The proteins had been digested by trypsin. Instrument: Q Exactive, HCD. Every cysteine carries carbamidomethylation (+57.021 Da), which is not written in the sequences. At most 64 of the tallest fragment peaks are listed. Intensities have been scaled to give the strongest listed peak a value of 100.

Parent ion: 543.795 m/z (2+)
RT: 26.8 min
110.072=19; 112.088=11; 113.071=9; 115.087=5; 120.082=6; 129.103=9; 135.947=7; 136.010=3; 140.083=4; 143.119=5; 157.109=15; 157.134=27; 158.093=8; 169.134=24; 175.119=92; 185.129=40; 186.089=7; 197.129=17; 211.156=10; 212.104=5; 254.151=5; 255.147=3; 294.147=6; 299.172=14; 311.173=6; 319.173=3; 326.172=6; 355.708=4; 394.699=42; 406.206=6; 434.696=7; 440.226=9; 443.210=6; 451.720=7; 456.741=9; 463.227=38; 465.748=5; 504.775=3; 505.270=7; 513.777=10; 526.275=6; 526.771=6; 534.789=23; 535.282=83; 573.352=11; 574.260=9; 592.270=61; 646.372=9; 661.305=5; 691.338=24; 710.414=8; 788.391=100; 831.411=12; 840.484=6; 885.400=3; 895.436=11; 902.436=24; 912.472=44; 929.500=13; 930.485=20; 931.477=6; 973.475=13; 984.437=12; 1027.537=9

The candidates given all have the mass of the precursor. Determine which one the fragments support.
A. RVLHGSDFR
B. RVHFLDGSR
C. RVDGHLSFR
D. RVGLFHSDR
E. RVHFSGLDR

Option D, RVGLFHSDR.

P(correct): 99%
Explained peaks: y1 = 175.119; y5 = 661.305; y7 = 831.411; y8 = 930.485; y8^2 = 465.748; b5 = 573.352; b6 = 710.414; b6^2 = 355.708; b8 = 912.472; b8^2 = 456.741; y1-18 = 157.109; y1-17 = 158.093; b8-17 = 895.436; p-18^2 = 534.789; p-17^2 = 535.282; immonium H = 110.072; immonium R-17 = 112.088; immonium F = 120.082